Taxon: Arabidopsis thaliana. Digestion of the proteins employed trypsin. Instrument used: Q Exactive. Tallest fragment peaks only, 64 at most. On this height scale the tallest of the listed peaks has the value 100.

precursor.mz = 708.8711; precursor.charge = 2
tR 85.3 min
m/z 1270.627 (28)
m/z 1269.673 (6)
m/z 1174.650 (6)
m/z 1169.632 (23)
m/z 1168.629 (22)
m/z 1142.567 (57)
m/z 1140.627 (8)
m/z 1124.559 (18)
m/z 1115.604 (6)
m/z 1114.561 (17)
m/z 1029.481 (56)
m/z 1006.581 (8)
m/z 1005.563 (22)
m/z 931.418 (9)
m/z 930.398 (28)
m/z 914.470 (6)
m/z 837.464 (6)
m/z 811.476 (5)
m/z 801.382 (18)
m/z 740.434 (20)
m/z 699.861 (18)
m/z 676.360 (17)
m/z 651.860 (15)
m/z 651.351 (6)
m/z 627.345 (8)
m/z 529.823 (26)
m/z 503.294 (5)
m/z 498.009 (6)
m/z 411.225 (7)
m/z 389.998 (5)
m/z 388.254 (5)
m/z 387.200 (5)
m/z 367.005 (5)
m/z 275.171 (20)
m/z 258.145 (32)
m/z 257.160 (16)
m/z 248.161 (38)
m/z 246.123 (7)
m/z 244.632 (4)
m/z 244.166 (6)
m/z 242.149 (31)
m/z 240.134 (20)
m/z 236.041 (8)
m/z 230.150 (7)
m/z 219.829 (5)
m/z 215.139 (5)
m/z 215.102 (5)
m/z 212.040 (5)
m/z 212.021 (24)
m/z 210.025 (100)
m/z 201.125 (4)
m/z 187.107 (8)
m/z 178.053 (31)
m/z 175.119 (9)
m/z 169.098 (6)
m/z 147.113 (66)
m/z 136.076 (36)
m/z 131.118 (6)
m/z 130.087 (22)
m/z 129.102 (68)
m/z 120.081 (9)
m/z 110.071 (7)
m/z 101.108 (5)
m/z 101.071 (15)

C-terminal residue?
K (lysine).

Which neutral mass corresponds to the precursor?
1415.728 Da, from (m/z − 1.00728) × 2.

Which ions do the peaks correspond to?
y1 147.113
y2 275.171
y3 388.254
y9 1115.604
y11 2+ 651.351
b2 215.102
b9 1029.481
b10 1142.567
b11 1270.627
y1-H2O 129.102
y1-NH3 130.087
y2-H2O 257.160
y2-NH3 258.145
b10-H2O 1124.559
a2 187.107
prec-H2O 2+ 699.861
Imm-Q 101.071
Imm-K 101.108

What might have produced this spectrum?
DVSERVDEVLQK
Chance of being right: 0.99